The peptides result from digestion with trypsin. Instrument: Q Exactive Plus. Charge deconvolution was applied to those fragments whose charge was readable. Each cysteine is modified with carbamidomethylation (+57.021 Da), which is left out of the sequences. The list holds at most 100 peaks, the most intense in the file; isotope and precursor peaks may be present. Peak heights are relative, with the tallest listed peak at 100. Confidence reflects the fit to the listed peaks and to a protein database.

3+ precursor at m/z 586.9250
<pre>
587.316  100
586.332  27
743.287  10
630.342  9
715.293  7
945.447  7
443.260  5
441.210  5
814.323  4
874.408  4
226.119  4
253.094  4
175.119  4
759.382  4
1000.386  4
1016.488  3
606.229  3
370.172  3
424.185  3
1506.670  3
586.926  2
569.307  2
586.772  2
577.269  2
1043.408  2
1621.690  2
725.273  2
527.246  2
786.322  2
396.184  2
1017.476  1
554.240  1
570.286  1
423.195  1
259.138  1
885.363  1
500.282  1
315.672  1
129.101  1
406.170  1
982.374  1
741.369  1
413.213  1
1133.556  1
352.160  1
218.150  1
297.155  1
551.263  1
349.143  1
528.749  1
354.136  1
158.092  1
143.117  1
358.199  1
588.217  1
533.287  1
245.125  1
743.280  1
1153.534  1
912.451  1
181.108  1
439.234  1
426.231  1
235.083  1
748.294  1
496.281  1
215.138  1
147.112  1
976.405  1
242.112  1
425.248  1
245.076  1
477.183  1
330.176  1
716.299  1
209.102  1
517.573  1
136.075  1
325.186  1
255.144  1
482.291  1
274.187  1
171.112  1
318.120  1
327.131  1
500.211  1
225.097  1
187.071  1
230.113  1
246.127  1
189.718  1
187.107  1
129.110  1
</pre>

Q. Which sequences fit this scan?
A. {"HDHSEHAADEPCVVR": "99%"}

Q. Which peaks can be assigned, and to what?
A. 129.110 (imm(R)) | 158.092 (y1-NH3+) | 175.119 (y1+) | 181.108 (int(HA-CO)) | 187.071 (int(AD)) | 209.102 (int(HA)) | 225.097 (a2+) | 235.083 (b2-H2O+) | 245.076 (int(DE)) | 253.094 (b2+) | 274.187 (y2+) | 315.672 (y5++) | 354.136 (int(HSE)) | 477.183 (b4+) | 533.287 (y4+) | 577.269 (y10++) | 586.926 (precursor+++) | 606.229 (b5+) | 630.342 (y5+) | 715.293 (a6+) | 716.299 (a6+ iso1) | 725.273 (b6-H2O+) | 741.369 (y6-H2O+) | 743.287 (b6+) | 759.382 (y6+) | 786.322 (a7+) | 814.323 (b7+) | 874.408 (y7+) | 885.363 (b8+) | 945.447 (y8+) | 982.374 (b9-H2O+) | 1000.386 (b9+) | 1016.488 (y9+) | 1017.476 (y9+ iso1) | 1153.534 (y10+) | 1506.670 (y13+) | 1621.690 (y14+)

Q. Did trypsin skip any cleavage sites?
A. None were missed.